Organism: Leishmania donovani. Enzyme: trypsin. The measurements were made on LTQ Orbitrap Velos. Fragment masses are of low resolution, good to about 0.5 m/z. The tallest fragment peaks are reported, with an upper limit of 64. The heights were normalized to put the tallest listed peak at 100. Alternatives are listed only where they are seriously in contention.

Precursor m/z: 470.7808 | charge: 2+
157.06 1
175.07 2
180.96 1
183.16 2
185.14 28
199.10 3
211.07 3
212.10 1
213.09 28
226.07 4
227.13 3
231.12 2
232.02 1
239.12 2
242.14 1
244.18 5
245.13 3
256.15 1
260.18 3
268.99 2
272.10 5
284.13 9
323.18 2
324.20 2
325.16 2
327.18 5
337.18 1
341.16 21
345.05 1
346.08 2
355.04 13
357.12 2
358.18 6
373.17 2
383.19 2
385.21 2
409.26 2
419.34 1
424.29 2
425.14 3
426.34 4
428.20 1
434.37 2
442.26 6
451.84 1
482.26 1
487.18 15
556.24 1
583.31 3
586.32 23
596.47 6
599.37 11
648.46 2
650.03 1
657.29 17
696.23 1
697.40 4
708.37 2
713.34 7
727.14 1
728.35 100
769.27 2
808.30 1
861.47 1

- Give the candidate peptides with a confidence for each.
  VIAAVENPK
Match confidence: confident

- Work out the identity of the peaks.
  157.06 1 ?
175.07 2 ?
180.96 1 ?
183.16 2 ?
185.14 28 a2
199.10 3 ?
211.07 3 ?
212.10 1 ?
213.09 28 b2
226.07 4 y2-H2O
227.13 3 ?
231.12 2 ?
232.02 1 ?
239.12 2 ?
242.14 1 ?
244.18 5 ?
245.13 3 ?
256.15 1 ?
260.18 3 ?
268.99 2 ?
272.10 5 ?
284.13 9 b3
323.18 2 ?
324.20 2 ?
325.16 2 ?
327.18 5 a4
337.18 1 ?
341.16 21 y3-NH3
345.05 1 ?
346.08 2 ?
355.04 13 b4
357.12 2 ?
358.18 6 y3
373.17 2 ?
383.19 2 ?
385.21 2 ?
409.26 2 ?
419.34 1 ?
424.29 2 ?
425.14 3 ?
426.34 4 a5
428.20 1 ?
434.37 2 ?
442.26 6 ?
451.84 1 ?
482.26 1 ?
487.18 15 y4
556.24 1 ?
583.31 3 b6
586.32 23 y5
596.47 6 ?
599.37 11 ?
648.46 2 ?
650.03 1 ?
657.29 17 y6
696.23 1 ?
697.40 4 b7
708.37 2 ?
713.34 7 ?
727.14 1 ?
728.35 100 y7
769.27 2 ?
808.30 1 ?
861.47 1 ?

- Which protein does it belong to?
  Small ribosomal subunit protein uS2 (LdCL_360059600, A0A3Q8IWD8), residues 67 to 75; the same sequence is also encoded elsewhere (other genes: 2).

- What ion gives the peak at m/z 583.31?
  The ion b6 gives the peak at m/z 583.31; it corresponds to the first 6 residues (VIAAVE), charge 1+.

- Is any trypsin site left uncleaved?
  No, none.

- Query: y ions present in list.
  y3, y4, y5, y6 and y7.